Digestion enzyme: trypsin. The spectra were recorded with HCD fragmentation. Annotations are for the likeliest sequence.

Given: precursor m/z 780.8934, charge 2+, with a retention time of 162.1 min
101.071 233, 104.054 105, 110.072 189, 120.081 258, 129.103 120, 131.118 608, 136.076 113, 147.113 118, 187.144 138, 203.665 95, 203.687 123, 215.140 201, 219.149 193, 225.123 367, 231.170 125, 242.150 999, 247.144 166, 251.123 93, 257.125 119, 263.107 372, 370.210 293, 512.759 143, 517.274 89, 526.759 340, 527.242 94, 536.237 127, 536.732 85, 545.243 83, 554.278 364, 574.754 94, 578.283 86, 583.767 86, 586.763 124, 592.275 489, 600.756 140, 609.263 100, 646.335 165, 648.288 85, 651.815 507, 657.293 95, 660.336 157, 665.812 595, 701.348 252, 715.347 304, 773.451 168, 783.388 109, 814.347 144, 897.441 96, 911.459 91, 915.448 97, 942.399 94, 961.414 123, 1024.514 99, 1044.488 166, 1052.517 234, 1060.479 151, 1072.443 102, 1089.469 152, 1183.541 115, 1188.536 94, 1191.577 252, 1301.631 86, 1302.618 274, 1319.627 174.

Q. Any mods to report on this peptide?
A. Nope.

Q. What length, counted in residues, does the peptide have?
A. 12 amino acid residues.

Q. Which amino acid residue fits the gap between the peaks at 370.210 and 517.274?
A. The difference is 147.064, which corresponds to phenylalanine (F), residue mass 147.068.

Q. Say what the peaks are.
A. 231.170 y2 | 646.335 y5 | 783.388 y6 | 897.441 y7 | 1044.488 y8 | 1191.577 y9 | 1319.627 y10 | 242.150 b2 | 370.210 b3 | 517.274 b4 | 915.448 b7 | 1052.517 b8 | 526.759 b8 2+ | 1183.541 b9 | 592.275 b9 2+ | 665.812 b10 2+ | 715.347 b11 2+ | 1302.618 y10-NH3 | 651.815 y10-NH3 2+ | 225.123 b2-NH3 | 583.767 b9-NH3 2+ | 657.293 b10-NH3 2+ | 1024.514 a8 | 219.149 int FV-CO | 247.144 int FV | 257.125 int QQ | 536.237 int FNHH | 101.071 Q immonium | 104.054 M immonium | 110.072 H immonium | 120.081 F immonium

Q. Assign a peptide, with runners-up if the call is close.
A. LQQFFNHHMFVL
P(correct): 99%

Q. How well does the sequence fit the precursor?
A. Against the calculated m/z of 780.8926, the error is +1.0 ppm.

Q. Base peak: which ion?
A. The peak at m/z 242.150 is the ion b2, which here means the first 2 residues (LQ), charge 1+.